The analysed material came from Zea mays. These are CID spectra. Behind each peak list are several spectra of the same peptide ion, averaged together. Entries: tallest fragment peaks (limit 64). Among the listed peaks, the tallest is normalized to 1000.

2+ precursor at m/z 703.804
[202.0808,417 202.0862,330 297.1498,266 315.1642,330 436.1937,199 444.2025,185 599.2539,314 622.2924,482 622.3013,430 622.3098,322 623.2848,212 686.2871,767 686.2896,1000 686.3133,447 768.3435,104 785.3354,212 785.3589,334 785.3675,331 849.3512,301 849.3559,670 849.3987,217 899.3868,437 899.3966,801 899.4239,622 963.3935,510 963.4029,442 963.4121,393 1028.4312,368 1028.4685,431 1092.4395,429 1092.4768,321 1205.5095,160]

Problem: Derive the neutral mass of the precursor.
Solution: The neutral mass is 1405.593 Da, from (m/z − 1.00728) × 2.

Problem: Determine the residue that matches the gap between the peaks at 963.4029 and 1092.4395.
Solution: Gap of 129.0366 observed, consistent with residue mass 129.0426 for glutamate (E).

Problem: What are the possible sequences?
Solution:
1) NSLENYSYNM[Oxidation]R - 0.99

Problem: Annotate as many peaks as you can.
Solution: 202.0808 (b2) | 297.1498 (b3-H2O) | 315.1642 (b3) | 436.1937 (y3) | 444.2025 (b4) | 599.2539 (y4) | 622.2924 (y5-CH4SO) | 686.2896 (y5) | 785.3589 (y6-CH4SO) | 849.3559 (y6) | 899.3966 (y7-CH4SO) | 963.4029 (y7) | 1028.4312 (y8-CH4SO) | 1092.4395 (y8) | 1205.5095 (y9)

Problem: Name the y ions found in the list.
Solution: y3, y4, y5, y6, y7, y8 and y9.

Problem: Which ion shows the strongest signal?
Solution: The m/z 686.2896 peak is y5, meaning the last 5 residues (SYNMR), charge 1+.

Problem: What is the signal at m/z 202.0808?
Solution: m/z: 202.0808 | Ion: b2 | Description: the first 2 residues (NS), charge 1+

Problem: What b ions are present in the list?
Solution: b2, b3 and b4.